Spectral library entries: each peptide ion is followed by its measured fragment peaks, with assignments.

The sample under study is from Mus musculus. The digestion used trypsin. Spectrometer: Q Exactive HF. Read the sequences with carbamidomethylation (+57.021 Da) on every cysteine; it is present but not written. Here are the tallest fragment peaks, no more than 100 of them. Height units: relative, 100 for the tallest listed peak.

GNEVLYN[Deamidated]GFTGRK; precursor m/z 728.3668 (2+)
110.0714=19%
126.3692=9%
127.0499=9%
129.1022=62% <y1-H2O>
130.0860=26% <y1-NH3>
136.0755=30% <imm(Y)>
147.1122=23% <y1>
155.0814=11%
157.1332=14%
172.0715=48% <b2>
175.1190=14%
183.1133=9%
201.1232=9% <EV-CO internal>
222.3786=8%
226.1171=20%
229.1179=14% <EV internal>
249.7219=8%
262.1389=33%
268.1662=12%
284.0867=23% <b3-NH3>
292.1622=12%
301.1140=100% <b3>
306.2370=52%
310.1761=9%
311.2080=10%
331.0760=8%
355.1582=17%
377.1629=14%
383.1534=16% <b4-NH3>
400.1801=26% <b4>
410.2382=15%
454.2274=12%
468.2401=10%
492.1957=9%
496.2420=8% <b5-NH3>
537.2718=11%
594.2845=35%
607.2221=13%
612.2933=22%
652.3156=10%
657.3561=17%
658.3408=18%
665.3741=69% <y6>
665.4891=14%
709.3486=16%
735.3004=10%
780.4008=72% <y7>
782.4138=8%
797.4297=11%
815.3674=11%
943.4576=87% <y8>
959.4039=8%
1013.3890=16%
1056.5447=58% <y9>
1155.6044=15% <y10>
P(correct): 0.99